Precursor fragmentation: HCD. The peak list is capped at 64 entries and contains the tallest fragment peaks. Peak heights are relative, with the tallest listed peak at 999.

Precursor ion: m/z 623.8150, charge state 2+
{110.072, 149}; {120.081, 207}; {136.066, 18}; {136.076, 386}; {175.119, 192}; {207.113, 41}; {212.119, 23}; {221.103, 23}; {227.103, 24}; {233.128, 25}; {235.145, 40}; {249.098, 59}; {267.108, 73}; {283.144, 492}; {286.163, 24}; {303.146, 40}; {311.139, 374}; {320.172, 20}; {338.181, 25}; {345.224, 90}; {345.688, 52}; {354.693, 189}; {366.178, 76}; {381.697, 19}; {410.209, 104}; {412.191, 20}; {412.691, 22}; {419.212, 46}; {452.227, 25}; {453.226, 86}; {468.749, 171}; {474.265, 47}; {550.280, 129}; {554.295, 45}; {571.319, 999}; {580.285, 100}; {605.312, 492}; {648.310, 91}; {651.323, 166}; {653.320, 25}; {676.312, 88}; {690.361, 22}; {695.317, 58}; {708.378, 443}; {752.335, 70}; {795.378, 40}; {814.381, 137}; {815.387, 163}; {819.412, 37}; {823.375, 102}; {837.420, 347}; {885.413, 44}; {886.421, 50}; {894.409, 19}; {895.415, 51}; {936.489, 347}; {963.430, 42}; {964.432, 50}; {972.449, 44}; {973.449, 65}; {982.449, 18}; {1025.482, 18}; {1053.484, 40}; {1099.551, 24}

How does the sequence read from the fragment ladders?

Precursor m/z 623.8150 at 2+ works out to 1245.615 Da neutral mass.

y ladder, starting at 19.018 for water plus a proton, read from the C-terminus:
y1 175.119: +156.101 = R
y3 345.224: +170.105 = a gap, perhaps A + V, or G + L/I
y4 474.265: +129.041 = E
y5 571.319: +97.054 = P
y6 708.378: +137.059 = H
y7 837.420: +129.042 = E
y8 936.489: +99.069 = V
y9 1099.551: +163.062 = Y
Step from the final y ion to the whole peptide (MH+): 147.07 = F

Series: b; read from: N-terminus; start: a proton (1.007):
b2 311.139: +310.132 = a gap, perhaps F + Y
b3 410.209: +99.070 = V
b5 676.312: +266.103 = a gap, perhaps E + H

Putting the steps together: FYVEHPE(170.105 Da)R. This is not a full sequence.

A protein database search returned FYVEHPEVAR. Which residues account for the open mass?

170.105: VA, 170.106 by calculation
Total: 1245.614 Da calculated, 1245.615 Da from the precursor.

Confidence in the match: very strong
Peak assignments:
ion	m/z
y1	175.119
y3	345.224
y4	474.265
y5	571.319
y5++	286.163
y6	708.378
y6++	354.693
y7	837.420
y7++	419.212
y8	936.489
y8++	468.749
y9	1099.551
y9++	550.280
b2	311.139
b3	410.209
b5	676.312
y5-NH3	554.295
y6-H2O	690.361
y6-H2O++	345.688
y7-H2O	819.412
a2	283.144
a5	648.310
int PE	227.103
int EH-H2O	249.098
int EH	267.108
int VEH	366.178
H immonium	110.072
F immonium	120.081
Y immonium	136.076